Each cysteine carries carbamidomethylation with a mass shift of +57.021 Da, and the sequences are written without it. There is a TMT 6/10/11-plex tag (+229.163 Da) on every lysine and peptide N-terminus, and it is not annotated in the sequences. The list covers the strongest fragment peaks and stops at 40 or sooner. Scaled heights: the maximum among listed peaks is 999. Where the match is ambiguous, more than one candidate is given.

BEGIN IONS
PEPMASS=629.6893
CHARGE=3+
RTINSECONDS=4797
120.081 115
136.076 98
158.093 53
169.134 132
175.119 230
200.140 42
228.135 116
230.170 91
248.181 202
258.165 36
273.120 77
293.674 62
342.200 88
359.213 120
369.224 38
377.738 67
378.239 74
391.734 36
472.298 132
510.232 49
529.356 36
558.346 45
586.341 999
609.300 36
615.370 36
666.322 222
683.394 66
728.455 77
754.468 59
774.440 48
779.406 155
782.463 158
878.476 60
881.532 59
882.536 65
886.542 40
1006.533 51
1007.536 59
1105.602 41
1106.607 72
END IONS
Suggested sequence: EINPVVQVLGVGYDR [confident]
Elemental formula: C82[13C]4H140N21[15N]O25
Theoretical neutral mass: 1886.0465 Da
Stretches of unproven order: G12-D14
Interpreted peaks:
immonium Y	136.076
y1-NH3	158.093
y1	175.119
int IN-CO	200.140
int IN	228.135
cleaved tag	230.170
y2-NH3	273.120
b1	359.213
b2	472.298
y4	510.232
a3	558.346
b3	586.341
y5	609.300
y6	666.322
b4	683.394
a5	754.468
y7	779.406
b5	782.463
y8	878.476
b6	881.532
b6 isotope	882.536
y9	1006.533
y9 isotope	1007.536
y10	1105.602

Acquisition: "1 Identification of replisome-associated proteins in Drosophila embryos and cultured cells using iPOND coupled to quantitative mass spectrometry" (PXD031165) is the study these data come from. The specimen is from Drosophila melanogaster. The proteins had been digested by trypsin. Ion dissociation was performed by HCD.